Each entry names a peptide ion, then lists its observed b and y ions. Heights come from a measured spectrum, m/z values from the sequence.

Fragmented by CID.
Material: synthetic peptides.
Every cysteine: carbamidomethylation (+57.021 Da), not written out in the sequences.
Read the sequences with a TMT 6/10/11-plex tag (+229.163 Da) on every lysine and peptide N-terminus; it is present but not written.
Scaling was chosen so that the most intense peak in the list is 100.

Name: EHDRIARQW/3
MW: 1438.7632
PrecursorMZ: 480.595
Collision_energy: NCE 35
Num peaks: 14
205.097 3 y1
248.639 3 b2^2
306.153 6 b3^2
359.213 21 b1
384.204 21 b4^2
415.243 100 y6^2
472.757 6 y7^2
496.272 9 b2
541.286 24 y8^2
554.315 15 b7^2
560.294 12 y4
611.299 62 b3
618.344 9 b8^2
673.378 21 y5

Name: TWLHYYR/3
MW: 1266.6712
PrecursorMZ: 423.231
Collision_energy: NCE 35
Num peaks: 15
175.119 4 y1
251.126 1 y3^2
319.656 41 y4^2
331.218 3 b1
338.182 18 y2
376.198 2 y5^2
384.224 22 b4^2
465.755 3 b5^2
469.238 1 y6^2
501.246 100 y3
517.297 32 b2
630.381 68 b3
638.305 31 y4
751.389 1 y5
767.440 2 b4

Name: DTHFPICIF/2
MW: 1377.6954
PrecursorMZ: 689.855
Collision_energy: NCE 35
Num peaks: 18
279.170 2 y2
345.197 9 b1
365.690 12 b4^2
414.216 9 b5^2
439.201 9 y3
446.245 3 b2
470.758 51 b6^2
550.773 91 b7^2
583.304 33 b3
607.315 64 b8^2
649.338 54 y5
730.372 100 b4
796.406 16 y6
827.425 4 b5
933.465 1 y7
940.509 28 b6
1034.513 4 y8
1100.540 2 b7